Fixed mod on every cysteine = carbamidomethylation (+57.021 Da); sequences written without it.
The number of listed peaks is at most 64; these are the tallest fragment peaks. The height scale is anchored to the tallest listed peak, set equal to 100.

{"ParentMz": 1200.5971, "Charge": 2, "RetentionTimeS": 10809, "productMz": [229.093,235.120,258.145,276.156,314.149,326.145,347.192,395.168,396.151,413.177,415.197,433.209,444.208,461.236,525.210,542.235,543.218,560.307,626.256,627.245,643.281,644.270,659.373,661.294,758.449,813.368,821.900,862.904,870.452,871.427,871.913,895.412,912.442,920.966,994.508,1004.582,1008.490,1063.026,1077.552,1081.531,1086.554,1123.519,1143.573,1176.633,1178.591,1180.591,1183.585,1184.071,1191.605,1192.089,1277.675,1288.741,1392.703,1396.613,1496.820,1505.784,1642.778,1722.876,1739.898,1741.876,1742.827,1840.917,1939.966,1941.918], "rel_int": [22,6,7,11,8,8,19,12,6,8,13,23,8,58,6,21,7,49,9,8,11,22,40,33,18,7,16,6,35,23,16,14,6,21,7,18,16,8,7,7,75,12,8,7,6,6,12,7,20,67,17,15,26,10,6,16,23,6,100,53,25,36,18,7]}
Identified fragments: b2 229.093 | internal-PH 235.120 | y2-H2O 258.145 | y2 276.156 | b3 326.145 | y3 347.192 | b4-H2O 395.168 | b4-NH3 396.151 | b4 413.177 | internal-PSFT 433.209 | y4-NH3 444.208 | y4 461.236 | b5-H2O 542.235 | b5-NH3 543.218 | y5 560.307 | b6-H2O 643.281 | b6-NH3 644.270 | y6 659.373 | b6 661.294 | y7 758.449 | b15-NH3^2 813.368 | b16-NH3^2 862.904 | y16^2 870.452 | b16^2 871.427 | b8 895.412 | b17-NH3^2 912.442 | y17^2 920.966 | y18^2 994.508 | y9 1004.582 | b9 1008.490 | b20^2 1063.026 | y20-H2O^2 1077.552 | y20^2 1086.554 | b10 1123.519 | y21^2 1143.573 | y11 1176.633 | parent-H2O^2 1191.605 | parent-NH3^2 1192.089 | y12 1277.675 | y13 1392.703 | b13 1396.613 | y14 1505.784 | y16-NH3 1722.876 | y16 1739.898 | b18 1939.966
Candidate: NNPSFTPHLDTGDFVVVVNAEK 0.99
Mods: none
Molecular formula: C107H162N28O35
Calculated mass: 2399.1757 Da
Backbone bonds with an ion: 17 of 21
Stretches of unproven order: P7-H8, G12-D13, F14-V15, E21-K22

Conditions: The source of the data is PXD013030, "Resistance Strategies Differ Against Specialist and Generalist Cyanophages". Enzyme: trypsin. The measurements used Q Exactive as the mass spectrometer and HCD for fragmentation.